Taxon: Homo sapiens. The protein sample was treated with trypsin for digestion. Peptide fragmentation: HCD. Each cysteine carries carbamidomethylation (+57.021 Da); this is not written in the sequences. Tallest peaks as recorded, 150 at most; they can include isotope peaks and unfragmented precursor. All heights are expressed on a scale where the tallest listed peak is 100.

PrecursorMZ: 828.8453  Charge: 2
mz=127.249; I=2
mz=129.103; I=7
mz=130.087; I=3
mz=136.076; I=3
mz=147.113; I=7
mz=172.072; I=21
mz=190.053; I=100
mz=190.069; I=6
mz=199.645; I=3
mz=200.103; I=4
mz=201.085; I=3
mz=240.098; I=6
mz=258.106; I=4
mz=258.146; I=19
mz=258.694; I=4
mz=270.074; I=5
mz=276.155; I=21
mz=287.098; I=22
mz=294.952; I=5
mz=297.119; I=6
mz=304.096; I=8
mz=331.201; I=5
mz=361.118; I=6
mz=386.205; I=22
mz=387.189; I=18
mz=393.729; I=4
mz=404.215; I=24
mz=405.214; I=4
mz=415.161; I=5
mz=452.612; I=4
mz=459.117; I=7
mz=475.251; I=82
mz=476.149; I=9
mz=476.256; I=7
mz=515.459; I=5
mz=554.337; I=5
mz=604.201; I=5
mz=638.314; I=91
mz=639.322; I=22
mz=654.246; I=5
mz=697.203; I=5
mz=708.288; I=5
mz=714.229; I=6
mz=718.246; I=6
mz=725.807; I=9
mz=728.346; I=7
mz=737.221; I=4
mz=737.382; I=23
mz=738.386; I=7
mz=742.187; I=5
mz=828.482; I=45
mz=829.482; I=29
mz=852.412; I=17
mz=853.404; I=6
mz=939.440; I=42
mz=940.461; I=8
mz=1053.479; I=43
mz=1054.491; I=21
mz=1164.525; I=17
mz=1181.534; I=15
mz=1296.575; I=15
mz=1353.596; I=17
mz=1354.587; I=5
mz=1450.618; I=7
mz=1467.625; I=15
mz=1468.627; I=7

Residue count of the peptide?
Residue count: 14.

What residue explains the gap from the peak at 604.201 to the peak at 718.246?
The difference is 114.045, which corresponds to asparagine (N), residue mass 114.043.

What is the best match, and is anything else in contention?
[Acetyl]-M[Oxidation]NGDQNSDVYAQEK
Assignment confidence: almost certain

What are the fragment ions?
147.113: y1
276.155: y2
404.215: y3
475.251: y4
638.314: y5
737.382: y6
852.412: y7
939.440: y8
1053.479: y9
1181.534: y10
1296.575: y11
1353.596: y12
1467.625: y13
190.053: b1
304.096: b2
361.118: b3
476.149: b4
604.201: b5
718.246: b6
129.103: y1-H2O
130.087: y1-NH3
258.146: y2-H2O
386.205: y3-H2O
387.189: y3-NH3
1164.525: y10-NH3
1450.618: y13-NH3
725.807: y13-NH3^2
240.098: b2-CH4SO
297.119: b3-CH4SO
459.117: b4-NH3
654.246: b6-CH4SO
172.072: internal NG
200.103: internal AQ
287.098: internal NGD
136.076: imm Y
405.214: y3 iso1
476.256: y4 iso1
639.322: y5 iso1
738.386: y6 iso1
1054.491: y9 iso1
1468.627: y13 iso1

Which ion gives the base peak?
m/z 190.053, ion b1, the first residue (M), charge 1+.

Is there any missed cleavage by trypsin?
No site was missed.